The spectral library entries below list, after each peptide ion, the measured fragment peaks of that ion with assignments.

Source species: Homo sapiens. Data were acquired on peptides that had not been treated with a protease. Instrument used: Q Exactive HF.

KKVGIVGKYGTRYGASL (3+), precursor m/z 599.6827
Mz 129.103 Int 100 = b2 2+ | Mz 130.087 Int 3 | Mz 130.770 Int 3 | Mz 130.781 Int 4
Mz 130.792 Int 14 | Mz 130.808 Int 7 | Mz 132.102 Int 8 = y1 | Mz 133.086 Int 3
Mz 136.076 Int 13 = immonium Y | Mz 141.103 Int 4 | Mz 143.118 Int 3 | Mz 165.055 Int 3
Mz 173.129 Int 21 | Mz 183.150 Int 4 | Mz 185.165 Int 3 | Mz 186.125 Int 8
Mz 200.140 Int 3 | Mz 201.124 Int 10 = y2-H2O | Mz 219.134 Int 5 = y2 | Mz 222.161 Int 3
Mz 226.156 Int 3 | Mz 230.149 Int 3 | Mz 240.135 Int 4 | Mz 256.166 Int 2
Mz 257.198 Int 5 = b2 | Mz 270.182 Int 7 = int VGI | Mz 279.171 Int 9 | Mz 315.042 Int 4
Mz 340.170 Int 8 | Mz 340.190 Int 3 | Mz 356.166 Int 3 | Mz 356.193 Int 7
Mz 356.267 Int 4 = b3 | Mz 358.180 Int 19 | Mz 369.249 Int 2 = int VGIV | Mz 370.154 Int 3
Mz 372.169 Int 20 | Mz 421.282 Int 3 | Mz 446.265 Int 2 | Mz 460.265 Int 4
Mz 523.173 Int 4 | Mz 528.857 Int 10 | Mz 533.797 Int 3 | Mz 546.867 Int 13
Mz 548.849 Int 5 | Mz 564.875 Int 22 | Mz 582.168 Int 7 | Mz 582.315 Int 3
Mz 582.886 Int 3 | Mz 618.692 Int 3 | Mz 682.461 Int 4 = b7 | Mz 771.428 Int 3
Mz 820.453 Int 7 | Mz 824.424 Int 18 = y8 | Mz 835.484 Int 3 | Mz 891.526 Int 4
Mz 919.519 Int 6 | Mz 987.492 Int 35 = y9 | Mz 1124.236 Int 3 | Mz 1131.455 Int 3
Mz 1172.600 Int 10 = y11 | Mz 1197.683 Int 27 | Mz 1333.895 Int 4 | Mz 1742.352 Int 4
Certainty: secure, 99%

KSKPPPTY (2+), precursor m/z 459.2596
Mz 70.066 Int 29 = immonium P | Mz 72.082 Int 9 | Mz 74.096 Int 8 | Mz 83.666 Int 7
Mz 83.671 Int 6 | Mz 83.679 Int 20 | Mz 83.685 Int 10 | Mz 83.690 Int 6
Mz 84.045 Int 7 | Mz 84.082 Int 100 = immonium K-NH3 | Mz 86.097 Int 22 | Mz 87.045 Int 8
Mz 88.076 Int 7 | Mz 101.108 Int 6 = a1 | Mz 110.072 Int 8 | Mz 118.123 Int 20
Mz 129.103 Int 45 | Mz 130.723 Int 5 | Mz 130.734 Int 8 | Mz 130.739 Int 8
Mz 130.748 Int 33 | Mz 130.760 Int 13 | Mz 130.771 Int 6 | Mz 136.076 Int 14 = immonium Y
Mz 137.379 Int 4 | Mz 166.054 Int 14 | Mz 182.081 Int 14 = y1 | Mz 183.113 Int 8
Mz 199.217 Int 8 | Mz 202.278 Int 4 | Mz 210.223 Int 9 | Mz 214.119 Int 6
Mz 216.134 Int 6 = b2 | Mz 229.119 Int 33 | Mz 231.099 Int 7 | Mz 241.106 Int 5
Mz 247.130 Int 5 | Mz 252.423 Int 4 | Mz 267.117 Int 7 | Mz 269.097 Int 4
Mz 269.671 Int 6 = b5 2+ | Mz 312.779 Int 4 | Mz 336.105 Int 5 | Mz 337.864 Int 4
Mz 344.231 Int 6 = b3 | Mz 359.712 Int 5 = b7-H2O 2+ | Mz 380.182 Int 10 = y3 | Mz 405.184 Int 6
Mz 423.194 Int 14 | Mz 441.172 Int 8 | Mz 441.206 Int 25 | Mz 442.188 Int 8
Mz 477.235 Int 9 = y4 | Mz 495.833 Int 10 | Mz 503.932 Int 6 | Mz 522.991 Int 12
Mz 530.012 Int 7 | Mz 542.409 Int 6 | Mz 574.286 Int 30 = y5 | Mz 623.498 Int 6
Mz 787.687 Int 7 | Mz 789.414 Int 12 = y7 | Mz 881.466 Int 41 | Mz 919.316 Int 14
Certainty: secure, 99%

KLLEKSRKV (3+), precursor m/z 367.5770
Mz 83.665 Int 2 | Mz 83.679 Int 10 | Mz 83.689 Int 2 | Mz 84.045 Int 3 = immonium E-H2O
Mz 84.081 Int 100 = immonium K-NH3 | Mz 85.065 Int 3 | Mz 85.237 Int 1 | Mz 86.097 Int 19 = immonium L/I
Mz 88.076 Int 2 | Mz 92.412 Int 2 | Mz 97.102 Int 1 | Mz 101.108 Int 1 = a1
Mz 102.092 Int 1 | Mz 105.179 Int 1 | Mz 110.072 Int 3 | Mz 118.087 Int 2 = y1
Mz 119.669 Int 1 | Mz 120.081 Int 2 | Mz 126.220 Int 2 | Mz 129.103 Int 18
Mz 130.721 Int 3 | Mz 130.732 Int 5 | Mz 130.747 Int 11 | Mz 130.758 Int 4
Mz 130.770 Int 3 | Mz 137.375 Int 1 | Mz 142.086 Int 2 | Mz 146.582 Int 2
Mz 180.751 Int 1 | Mz 197.165 Int 5 | Mz 199.181 Int 8 | Mz 199.217 Int 2
Mz 208.768 Int 2 | Mz 208.779 Int 3 | Mz 215.140 Int 2 | Mz 225.159 Int 3 = b2-NH3
Mz 227.175 Int 4 | Mz 240.135 Int 3 | Mz 261.706 Int 2 | Mz 324.121 Int 2
Mz 333.354 Int 2 | Mz 350.089 Int 2 | Mz 372.234 Int 2 | Mz 486.814 Int 2 = y8 2+
Mz 489.315 Int 9 = y4 | Mz 522.969 Int 3 | Mz 617.408 Int 4 = y5 | Mz 746.452 Int 10 = y6
Mz 1077.060 Int 3
Certainty: secure, 99%

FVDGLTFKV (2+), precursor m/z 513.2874
Mz 72.082 Int 33 = immonium V | Mz 77.525 Int 3 | Mz 78.328 Int 3 | Mz 83.678 Int 3
Mz 83.696 Int 15 | Mz 83.703 Int 14 | Mz 83.720 Int 3 | Mz 84.082 Int 7 = immonium K-NH3
Mz 86.097 Int 39 = immonium L/I | Mz 89.875 Int 3 | Mz 105.028 Int 3 | Mz 105.185 Int 4
Mz 119.678 Int 3 | Mz 120.081 Int 100 = immonium F | Mz 129.103 Int 29 | Mz 130.741 Int 3
Mz 130.752 Int 4 | Mz 130.763 Int 9 | Mz 130.778 Int 25 | Mz 130.786 Int 5
Mz 142.893 Int 3 | Mz 157.135 Int 3 | Mz 175.091 Int 5 | Mz 219.150 Int 92 = a2
Mz 219.530 Int 3 | Mz 232.966 Int 3 | Mz 246.183 Int 15 = y2 | Mz 247.146 Int 16 = b2
Mz 250.661 Int 4 | Mz 276.172 Int 11 = int FK | Mz 291.356 Int 3 | Mz 293.563 Int 3
Mz 369.178 Int 7 | Mz 377.219 Int 4 = int TFK | Mz 386.194 Int 4 | Mz 393.252 Int 7 = y3
Mz 431.622 Int 4 | Mz 444.277 Int 3 | Mz 464.593 Int 4 | Mz 469.232 Int 4
Mz 494.296 Int 6 = y4 | Mz 516.248 Int 6 | Mz 516.557 Int 5 | Mz 523.094 Int 5
Mz 664.404 Int 10 = y6 | Mz 773.369 Int 6 | Mz 779.430 Int 36 = y7 | Mz 1032.305 Int 7
Certainty: secure, 99%